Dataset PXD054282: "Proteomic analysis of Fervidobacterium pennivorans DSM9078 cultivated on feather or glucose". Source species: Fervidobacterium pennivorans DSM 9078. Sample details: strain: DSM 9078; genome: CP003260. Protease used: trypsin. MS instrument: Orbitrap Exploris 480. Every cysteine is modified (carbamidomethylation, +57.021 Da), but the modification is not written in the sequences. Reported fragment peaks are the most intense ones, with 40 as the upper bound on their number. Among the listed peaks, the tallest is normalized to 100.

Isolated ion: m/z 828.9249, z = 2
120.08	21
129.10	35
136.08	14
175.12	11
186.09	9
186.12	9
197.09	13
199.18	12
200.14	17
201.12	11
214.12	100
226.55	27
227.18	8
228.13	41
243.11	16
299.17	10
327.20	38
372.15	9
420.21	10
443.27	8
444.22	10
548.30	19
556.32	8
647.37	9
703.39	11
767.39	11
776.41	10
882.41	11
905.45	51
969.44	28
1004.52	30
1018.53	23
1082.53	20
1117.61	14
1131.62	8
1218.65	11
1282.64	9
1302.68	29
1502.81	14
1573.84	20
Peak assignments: imm F at 120.08, y1 at 175.12, a2 at 200.14, b2 at 228.13, b4-H2O at 444.22, y6-CH4SO at 556.32, y7-CH4SO at 703.39, y7 at 767.39, y8 at 882.41, y9-CH4SO at 905.45, y9 at 969.44, y10-CH4SO at 1018.53, y10 at 1082.53, y11-CH4SO at 1131.62, y12-CH4SO at 1218.65, y12 at 1282.64
Best match: LNFSLLSDFGGM[Oxidation]IAR
Confidence in the match: 0.99
Molecular formula: C74H117N19O22S; Precursor mass error: +0.7 ppm; Bond coverage: 7 of 14; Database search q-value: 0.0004; Protein's organism: Fervidobacterium pennivorans; Neutral mass: 1655.835 Da